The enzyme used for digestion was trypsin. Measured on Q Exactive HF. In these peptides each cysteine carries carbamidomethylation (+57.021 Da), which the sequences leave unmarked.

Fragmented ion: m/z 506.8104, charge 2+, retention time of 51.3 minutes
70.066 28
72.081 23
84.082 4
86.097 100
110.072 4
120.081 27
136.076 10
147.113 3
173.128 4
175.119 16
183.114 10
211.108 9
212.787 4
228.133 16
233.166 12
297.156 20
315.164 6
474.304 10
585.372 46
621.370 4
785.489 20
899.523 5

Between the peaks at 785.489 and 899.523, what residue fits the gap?
Peak-to-peak difference 114.034; matches asparagine (N), residue mass 114.043.

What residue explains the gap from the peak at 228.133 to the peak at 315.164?
The distance between the peaks is 87.031, which fits the residue mass of serine (S), 87.032.

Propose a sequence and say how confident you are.
INSLPTVLR, probability 99%

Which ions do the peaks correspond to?
70.066 -> imm P | 72.081 -> imm V | 86.097 -> imm L/I | 175.119 -> y1 | 211.108 -> b2-NH3 | 228.133 -> b2 | 297.156 -> b3-H2O | 315.164 -> b3 | 585.372 -> y5 | 785.489 -> y7 | 899.523 -> y8

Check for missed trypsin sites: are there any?
None.

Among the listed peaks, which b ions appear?
b2 and b3.

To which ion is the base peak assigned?
At m/z 86.097: imm L/I, corresponding to the immonium ion of leucine or isoleucine.

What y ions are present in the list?
y1, y5, y7 and y8.